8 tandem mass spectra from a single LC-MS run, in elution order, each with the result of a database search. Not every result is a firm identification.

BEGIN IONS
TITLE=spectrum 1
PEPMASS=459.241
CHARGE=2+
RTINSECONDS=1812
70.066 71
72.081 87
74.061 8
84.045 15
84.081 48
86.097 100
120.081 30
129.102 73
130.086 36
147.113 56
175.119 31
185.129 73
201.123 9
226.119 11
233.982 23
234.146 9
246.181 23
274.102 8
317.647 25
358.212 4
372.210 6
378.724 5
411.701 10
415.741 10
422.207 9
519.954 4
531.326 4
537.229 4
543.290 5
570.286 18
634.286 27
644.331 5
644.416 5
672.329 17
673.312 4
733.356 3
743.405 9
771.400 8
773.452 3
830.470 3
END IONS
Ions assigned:
mz,ion
147.11,y1+
422.21,y4+
537.23,y5+
634.29,y6+
317.65,y6++
733.36,y7+
185.13,b2+
129.10,y1-H2O+
130.09,y1-NH3+
201.12,y2-NH3+
570.29,y6-CH4SO+
70.07,imm(P)
72.08,imm(V)
84.08,imm(K-NH3)
86.10,imm(L/I)
What it could be:
- LAVPDGM[Oxidation]AK [99%]
Chemical formula: C39H68N10O13S
Bonds covered: 5 of 8
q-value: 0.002
Neutral mass: 916.467 Da

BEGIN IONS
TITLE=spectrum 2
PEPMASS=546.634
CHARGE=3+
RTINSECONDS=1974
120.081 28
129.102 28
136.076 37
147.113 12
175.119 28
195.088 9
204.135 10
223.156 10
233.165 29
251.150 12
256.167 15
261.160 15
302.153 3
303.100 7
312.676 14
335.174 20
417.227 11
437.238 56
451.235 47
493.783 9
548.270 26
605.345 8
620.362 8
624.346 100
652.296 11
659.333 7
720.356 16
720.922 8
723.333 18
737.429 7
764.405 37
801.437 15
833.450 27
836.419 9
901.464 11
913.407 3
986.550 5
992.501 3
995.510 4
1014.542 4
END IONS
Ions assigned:
mz,ion
175.12,y1+
624.35,y6+
312.68,y6++
737.43,y7+
764.41,b8+
901.46,b9+
451.24,b9++
1014.54,b10+
986.55,a10+
What it could be:
- LGDRPPGAHLPGPTPR [90%]
Chemical formula: C72H116N24O20
Bonds covered: 4 of 15
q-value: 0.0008
Neutral mass: 1636.880 Da

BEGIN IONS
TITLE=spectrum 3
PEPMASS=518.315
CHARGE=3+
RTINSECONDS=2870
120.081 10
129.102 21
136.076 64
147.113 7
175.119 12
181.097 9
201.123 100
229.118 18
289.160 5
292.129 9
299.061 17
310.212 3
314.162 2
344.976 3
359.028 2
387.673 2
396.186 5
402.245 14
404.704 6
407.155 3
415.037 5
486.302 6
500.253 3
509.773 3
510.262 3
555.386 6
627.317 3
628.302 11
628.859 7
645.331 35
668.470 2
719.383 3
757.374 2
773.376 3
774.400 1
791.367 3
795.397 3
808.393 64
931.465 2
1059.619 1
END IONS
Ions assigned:
mz,ion
147.11,y1+
555.39,y5+
668.47,y6+
757.37,b7+
129.10,y1-H2O+
What it could be:
- ADEKELAKLPVIVK [90%]
Chemical formula: C71H125N17O21
Bonds covered: 4 of 13
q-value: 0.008
Neutral mass: 1551.923 Da

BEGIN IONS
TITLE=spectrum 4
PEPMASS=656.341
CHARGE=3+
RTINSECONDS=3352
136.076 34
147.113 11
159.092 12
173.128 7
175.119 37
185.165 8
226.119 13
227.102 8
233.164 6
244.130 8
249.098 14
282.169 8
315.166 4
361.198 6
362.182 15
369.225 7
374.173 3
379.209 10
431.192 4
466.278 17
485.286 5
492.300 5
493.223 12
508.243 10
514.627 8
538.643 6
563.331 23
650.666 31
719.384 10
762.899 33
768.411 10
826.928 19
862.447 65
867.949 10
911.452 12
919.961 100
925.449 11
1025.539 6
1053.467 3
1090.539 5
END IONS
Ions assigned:
mz,ion
175.12,y1+
1025.54,y8+
719.38,y12++
762.90,y13++
826.93,y14++
862.45,y15++
919.96,y16++
244.13,b2+
315.17,b3+
911.45,y16-NH3++
226.12,b2-H2O+
227.10,b2-NH3+
925.45,b9-NH3+
650.67,parent-NH3+++
136.08,imm(Y)
What it could be:
- KDAQSNAARDFVNYLVR [90%]
Chemical formula: C85H135N27O27
Bonds covered: 7 of 16
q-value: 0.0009
Neutral mass: 1966.001 Da

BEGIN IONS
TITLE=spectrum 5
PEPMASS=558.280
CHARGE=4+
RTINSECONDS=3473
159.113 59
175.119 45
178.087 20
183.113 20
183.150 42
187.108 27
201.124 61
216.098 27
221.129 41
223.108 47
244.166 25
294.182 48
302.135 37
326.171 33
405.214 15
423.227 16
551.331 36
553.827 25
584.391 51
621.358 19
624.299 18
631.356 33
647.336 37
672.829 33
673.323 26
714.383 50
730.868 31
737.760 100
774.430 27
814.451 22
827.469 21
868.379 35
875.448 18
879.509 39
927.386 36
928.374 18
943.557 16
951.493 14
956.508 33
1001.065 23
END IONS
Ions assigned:
mz,ion
294.18,y2+
423.23,y3+
714.38,y5+
827.47,y6+
956.51,y7+
216.10,b2+
405.21,y3-H2O+
What it could be:
- NTNSETRETLQELYKEFK [90%]
Chemical formula: C96H152N26O35
Bonds covered: 6 of 17
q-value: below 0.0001
Neutral mass: 2229.091 Da

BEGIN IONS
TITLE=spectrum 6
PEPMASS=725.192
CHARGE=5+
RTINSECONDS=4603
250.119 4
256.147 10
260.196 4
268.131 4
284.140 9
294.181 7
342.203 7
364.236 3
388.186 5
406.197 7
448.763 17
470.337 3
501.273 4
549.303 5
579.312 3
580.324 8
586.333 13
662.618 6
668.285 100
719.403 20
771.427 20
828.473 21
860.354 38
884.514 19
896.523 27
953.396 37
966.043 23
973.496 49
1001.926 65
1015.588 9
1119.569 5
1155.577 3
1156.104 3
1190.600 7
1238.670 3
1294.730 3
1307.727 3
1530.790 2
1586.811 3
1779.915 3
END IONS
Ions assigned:
mz,ion
260.20,y2+
470.34,y4+
896.52,y8+
448.76,y8++
1294.73,y12+
364.24,b3+
1779.92,b15+
1155.58,b21-H2O++
1156.10,b21-NH3++
What it could be:
- LIHTLDDRTQLWASEPGTPPVPTSLPSQNPILK [60%]
Neutral mass: 3620.924 Da

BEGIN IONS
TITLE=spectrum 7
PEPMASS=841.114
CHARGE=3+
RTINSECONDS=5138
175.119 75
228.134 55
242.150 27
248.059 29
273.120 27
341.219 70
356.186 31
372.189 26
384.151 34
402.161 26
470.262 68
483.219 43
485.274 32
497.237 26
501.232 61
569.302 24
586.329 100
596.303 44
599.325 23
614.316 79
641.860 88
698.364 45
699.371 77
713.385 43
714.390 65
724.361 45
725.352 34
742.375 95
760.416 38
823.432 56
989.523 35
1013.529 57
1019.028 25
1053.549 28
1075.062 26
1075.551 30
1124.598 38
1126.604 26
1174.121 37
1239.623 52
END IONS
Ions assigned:
mz,ion
175.12,y1+
1013.53,y8+
1126.60,y9+
641.86,y10++
699.37,y11++
760.42,y18+++
356.19,b3+
1124.60,b9+
1239.62,b10+
698.36,b11++
1174.12,b19++
1075.06,y17-NH3++
What it could be:
- [Acetyl]-AEIIQERIEDRIPELEQLER [90%]
Chemical formula: C108H181N31O38
Bonds covered: 7 of 19
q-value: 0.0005
Neutral mass: 2520.320 Da

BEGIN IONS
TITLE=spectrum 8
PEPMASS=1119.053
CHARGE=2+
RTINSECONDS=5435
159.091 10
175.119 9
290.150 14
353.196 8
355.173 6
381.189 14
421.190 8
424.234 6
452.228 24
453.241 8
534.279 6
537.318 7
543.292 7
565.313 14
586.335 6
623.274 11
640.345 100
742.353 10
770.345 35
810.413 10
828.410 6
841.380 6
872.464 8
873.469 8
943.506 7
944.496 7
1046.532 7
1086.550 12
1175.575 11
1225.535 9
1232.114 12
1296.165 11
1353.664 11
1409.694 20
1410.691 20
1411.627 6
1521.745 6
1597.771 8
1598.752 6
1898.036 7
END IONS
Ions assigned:
mz,ion
543.29,y5+
640.35,y6+
1409.69,y15+
828.41,b10+
1597.77,b19+
810.41,b10-H2O+
381.19,internal PPW
452.23,internal PPWA
565.31,internal PPWAL
159.09,imm(W)
1410.69,y15+ M+1
What it could be:
- AAAVAQGTSAPGPEGGGAFPPWALG [60%]
Neutral mass: 2236.091 Da

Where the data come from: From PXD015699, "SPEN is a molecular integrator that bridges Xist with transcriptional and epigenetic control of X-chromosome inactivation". The analysed material came from Mus musculus. The study asks how the Xist-binding protein SPEN mediates gene silencing during X-chromosome loss of activity in mouse embryos and embryonic stem cells. Proteomics after GFP-trap pull-down from nuclear extracts was used to identify protein partners of SPEN's SPOC domain. Experimental condition: material: nuclear extract; extract: GFP-trap immunoprecipitate. The digestion used trypsin. Setup: Q Exactive HF-X, HCD.